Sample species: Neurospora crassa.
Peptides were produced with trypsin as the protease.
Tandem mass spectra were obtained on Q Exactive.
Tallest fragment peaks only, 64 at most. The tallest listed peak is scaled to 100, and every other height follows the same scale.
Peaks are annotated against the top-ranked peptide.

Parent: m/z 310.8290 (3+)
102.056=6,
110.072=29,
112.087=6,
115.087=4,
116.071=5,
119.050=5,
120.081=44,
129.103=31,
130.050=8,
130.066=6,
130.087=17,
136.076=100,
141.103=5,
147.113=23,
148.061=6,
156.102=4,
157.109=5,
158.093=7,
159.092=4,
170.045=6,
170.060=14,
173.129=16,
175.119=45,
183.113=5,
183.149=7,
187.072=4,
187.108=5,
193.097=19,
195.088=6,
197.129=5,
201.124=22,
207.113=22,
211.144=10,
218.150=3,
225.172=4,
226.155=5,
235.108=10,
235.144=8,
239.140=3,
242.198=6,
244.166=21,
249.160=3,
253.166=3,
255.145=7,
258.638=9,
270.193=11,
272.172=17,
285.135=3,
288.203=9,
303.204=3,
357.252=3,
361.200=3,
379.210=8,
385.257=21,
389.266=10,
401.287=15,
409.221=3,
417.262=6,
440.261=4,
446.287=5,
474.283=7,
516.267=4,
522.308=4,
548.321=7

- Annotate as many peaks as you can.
  m/z 110.072: imm(H)
m/z 112.087: imm(R-17)
m/z 120.081: imm(F)
m/z 157.109: y1-18
m/z 158.093: y1-17
m/z 173.129: a2
m/z 175.119: y1
m/z 183.113: b2-18
m/z 201.124: b2
m/z 258.638: y4^2
m/z 361.200: y3-18
m/z 379.210: y3
m/z 516.267: y4

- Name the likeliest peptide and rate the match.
  SLDVHGFR
Estimated confidence: 0.90

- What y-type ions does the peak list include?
  y1, y3 and y4.

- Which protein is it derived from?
  Protein stu-1 (stu-1, Q7S9L2), residues 893 to 900.

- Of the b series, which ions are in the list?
  b2.

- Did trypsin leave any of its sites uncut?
  None present.